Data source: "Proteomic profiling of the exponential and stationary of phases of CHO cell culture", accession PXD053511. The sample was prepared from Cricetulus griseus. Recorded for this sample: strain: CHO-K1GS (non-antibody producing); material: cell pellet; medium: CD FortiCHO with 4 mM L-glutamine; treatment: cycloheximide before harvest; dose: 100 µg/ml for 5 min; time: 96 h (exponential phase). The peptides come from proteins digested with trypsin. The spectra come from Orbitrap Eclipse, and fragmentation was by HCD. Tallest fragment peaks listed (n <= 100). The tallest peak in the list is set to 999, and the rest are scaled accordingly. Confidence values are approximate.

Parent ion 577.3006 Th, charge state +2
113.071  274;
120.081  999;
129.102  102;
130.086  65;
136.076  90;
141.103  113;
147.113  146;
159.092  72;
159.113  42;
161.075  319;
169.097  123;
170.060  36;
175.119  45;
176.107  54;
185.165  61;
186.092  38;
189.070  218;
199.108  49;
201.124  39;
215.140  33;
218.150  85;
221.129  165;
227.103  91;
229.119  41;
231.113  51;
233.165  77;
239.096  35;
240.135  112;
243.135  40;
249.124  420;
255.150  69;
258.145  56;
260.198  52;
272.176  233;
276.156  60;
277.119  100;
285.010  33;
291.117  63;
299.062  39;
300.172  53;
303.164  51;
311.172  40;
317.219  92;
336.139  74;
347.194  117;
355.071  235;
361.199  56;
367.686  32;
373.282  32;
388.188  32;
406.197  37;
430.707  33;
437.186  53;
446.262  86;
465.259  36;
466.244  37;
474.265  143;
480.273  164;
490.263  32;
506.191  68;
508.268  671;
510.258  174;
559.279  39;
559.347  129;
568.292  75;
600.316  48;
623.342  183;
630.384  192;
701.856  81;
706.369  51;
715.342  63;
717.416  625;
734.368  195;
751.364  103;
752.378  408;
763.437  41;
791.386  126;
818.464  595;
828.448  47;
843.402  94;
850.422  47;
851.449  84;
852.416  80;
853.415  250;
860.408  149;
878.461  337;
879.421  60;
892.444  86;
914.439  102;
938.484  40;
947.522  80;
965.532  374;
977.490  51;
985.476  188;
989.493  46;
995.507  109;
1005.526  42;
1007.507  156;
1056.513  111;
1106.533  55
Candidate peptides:
- GMFTSALEVAK	0.99
Modifications: none
Calculated mass: 1152.5849 Da
Error: +1.5 ppm
Intensity explained: 36%
Backbone bonds with an ion: 9 of 10
From protein: BMS1, ribosome biogenesis factor (Bms1, G3HKS8)
Stretches of unproven order: G1-M2
Labelled peaks:
imm F	120.08
y1-18	129.10
y1-17	130.09
y1	147.11
a2	161.08
b2	189.07
y2-17	201.12
y2	218.15
y3	317.22
b3	336.14
b4	437.19
y4	446.26
y9-18(2+)	474.27
y5	559.35
precursor-18(2+)	568.29
y6	630.38
y7	717.42
y8	818.46
y9-18	947.52
y9	965.53
Probably co-isolated: RFGFPEGSVELYAEK (3+, m/z 576.96): y2 276.16, y3 347.19, b3 361.20, b4 508.27, y4 510.26, y5 623.34, b6 734.37, b7 791.39, y7 851.45, y8 938.48, b9 977.49, y9 995.51, b10 1106.53